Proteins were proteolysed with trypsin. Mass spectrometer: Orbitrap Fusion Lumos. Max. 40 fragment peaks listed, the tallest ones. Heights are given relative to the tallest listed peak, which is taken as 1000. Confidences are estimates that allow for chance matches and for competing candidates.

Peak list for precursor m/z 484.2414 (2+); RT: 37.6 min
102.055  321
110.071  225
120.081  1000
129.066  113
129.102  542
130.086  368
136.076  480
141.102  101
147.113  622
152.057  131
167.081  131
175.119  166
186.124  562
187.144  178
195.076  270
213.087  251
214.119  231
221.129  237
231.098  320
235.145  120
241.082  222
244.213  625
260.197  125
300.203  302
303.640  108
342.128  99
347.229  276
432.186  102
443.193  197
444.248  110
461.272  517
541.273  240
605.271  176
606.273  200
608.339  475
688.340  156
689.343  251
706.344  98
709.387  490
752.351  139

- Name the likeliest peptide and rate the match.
  EETFNSIK
Reliability: very high, 99%
Other candidates: none found

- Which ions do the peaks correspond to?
  102.06 [a_1]; 120.08 [Imm-F]; 129.10 [y_1-H2O]; 130.09 [y_1-NH3]; 147.11 [y_1]; 231.10 [a_2]; 241.08 [b_2-H2O]; 260.20 [y_2]; 342.13 [b_3-H2O]; 347.23 [y_3]; 444.25 [y_4-NH3]; 461.27 [y_4]; 608.34 [y_5]; 709.39 [y_6]

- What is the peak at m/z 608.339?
  The peak at m/z 608.339 comes from y_5, that is, the last 5 residues (FNSIK), charge 1+.